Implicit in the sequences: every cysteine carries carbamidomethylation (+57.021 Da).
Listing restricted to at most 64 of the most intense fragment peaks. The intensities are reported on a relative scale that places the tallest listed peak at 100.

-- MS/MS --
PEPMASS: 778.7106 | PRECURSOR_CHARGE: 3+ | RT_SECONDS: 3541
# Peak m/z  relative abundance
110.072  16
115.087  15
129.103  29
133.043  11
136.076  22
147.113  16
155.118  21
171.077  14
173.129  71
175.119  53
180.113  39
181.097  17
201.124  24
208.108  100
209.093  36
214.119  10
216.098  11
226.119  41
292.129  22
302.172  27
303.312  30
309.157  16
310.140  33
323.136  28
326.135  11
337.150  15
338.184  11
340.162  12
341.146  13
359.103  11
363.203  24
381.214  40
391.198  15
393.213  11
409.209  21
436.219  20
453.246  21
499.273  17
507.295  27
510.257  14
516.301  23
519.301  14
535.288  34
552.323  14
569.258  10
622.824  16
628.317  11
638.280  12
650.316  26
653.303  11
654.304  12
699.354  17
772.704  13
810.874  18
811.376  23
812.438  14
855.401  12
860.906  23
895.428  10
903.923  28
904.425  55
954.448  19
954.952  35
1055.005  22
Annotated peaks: 175.119 = y1; 516.301 = y4; 811.376 = y14^2; 860.906 = y15^2; 904.425 = y16^2; 954.952 = y17^2; 1055.005 = y19^2; 226.119 = b2; 499.273 = y4-17; 628.317 = y5-17; 699.354 = y6-17; 812.438 = y7-17; 895.428 = y16-18^2; 208.108 = b2-18; 209.093 = b2-17; 309.157 = b3-18; 310.140 = b3-17; 409.209 = b4-17; 510.257 = b5-17; 855.401 = b8-18; 772.704 = precursor-18^3; 173.129 = TV-28 internal; 201.124 = TV internal; 302.172 = TVT internal; 133.043 = Imm-C(cam)
Proposed sequence: QPTVTSVCSESAQ[Deamidated]ELAEGQRR - 0.50 / something else - 0.50
Observed mass: 2333.110 Da

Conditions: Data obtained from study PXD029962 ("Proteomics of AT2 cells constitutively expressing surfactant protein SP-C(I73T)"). Taxonomy: Mus musculus. Experimental condition: strain: C57BL/6J; material: isolated lung alveolar type 2 cells; genotype: wild type (WT/CreERT). Proteolysis was carried out with trypsin. The fragmentation method was HCD, and the measurements were made on Q Exactive HF.